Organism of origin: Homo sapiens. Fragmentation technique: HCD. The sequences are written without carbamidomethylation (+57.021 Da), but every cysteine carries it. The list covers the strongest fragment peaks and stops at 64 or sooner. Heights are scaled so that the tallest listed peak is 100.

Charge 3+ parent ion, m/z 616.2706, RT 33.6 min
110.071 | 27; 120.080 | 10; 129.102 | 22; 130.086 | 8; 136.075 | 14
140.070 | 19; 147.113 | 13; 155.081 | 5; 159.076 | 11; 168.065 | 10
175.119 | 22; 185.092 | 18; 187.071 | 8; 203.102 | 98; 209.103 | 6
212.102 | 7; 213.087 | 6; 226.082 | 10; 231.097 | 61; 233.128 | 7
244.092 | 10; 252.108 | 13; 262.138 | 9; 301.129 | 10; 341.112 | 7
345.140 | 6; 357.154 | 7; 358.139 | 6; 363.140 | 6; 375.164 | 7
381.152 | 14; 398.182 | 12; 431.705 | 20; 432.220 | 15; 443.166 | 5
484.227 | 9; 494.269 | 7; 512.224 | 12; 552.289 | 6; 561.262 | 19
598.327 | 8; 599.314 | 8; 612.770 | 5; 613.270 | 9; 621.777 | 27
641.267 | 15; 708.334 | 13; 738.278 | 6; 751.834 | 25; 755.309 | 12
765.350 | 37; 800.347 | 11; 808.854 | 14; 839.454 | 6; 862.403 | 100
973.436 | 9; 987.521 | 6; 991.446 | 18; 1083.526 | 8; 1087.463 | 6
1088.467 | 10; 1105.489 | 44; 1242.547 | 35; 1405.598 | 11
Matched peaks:
m/z 175.119: y1+ +R
m/z 432.220: y3+ +QE
m/z 561.262: y4+ +E
m/z 708.334: y5+ +F
m/z 765.350: y6+ +G
m/z 862.403: y7+ +P
m/z 431.705: y7++
m/z 991.446: y8+ +E
m/z 1105.489: y9+ +N
m/z 1242.547: y10+ +H
m/z 621.777: y10++
m/z 1405.598: y11+ +Y
m/z 751.834: y12++ +P
m/z 808.854: y13++ +N
m/z 231.097: b2+ +TE
m/z 345.140: b3+ +N
m/z 973.436: y8-H2O+
m/z 1088.467: y9-NH3+
m/z 612.770: y10-H2O++
m/z 613.270: y10-NH3++
m/z 800.347: y13-NH3++
m/z 213.087: b2-H2O+
m/z 203.102: a2+
m/z 155.081: internal-PG
m/z 212.102: internal-NP
m/z 226.082: internal-EN-H2O
m/z 244.092: internal-EN
m/z 252.108: internal-HN
m/z 301.129: internal-YH
m/z 363.140: internal-HNE-H2O
m/z 375.164: internal-NPY
m/z 381.152: internal-HNE
m/z 398.182: internal-PYH
m/z 512.224: internal-NPYH
m/z 641.267: internal-PYHNE
m/z 110.071: Imm-H
m/z 120.080: Imm-F
m/z 136.075: Imm-Y
Candidate: TENPYHNEPGFEQER
Posterior probability: 99%
Molecular formula: C79H111N23O29; Monoisotopic mass: 1845.7918 Da; Explained intensity: 77%; Bond coverage: 12 of 14; Protein match: Ubiquitin-conjugating enzyme E2 Z (UBE2Z, Q9H832); Location: 218-232; Taxon: Homo sapiens; Neutral mass: 1845.790 Da; Order not shown by the fragments: T1-E2, Q13-E14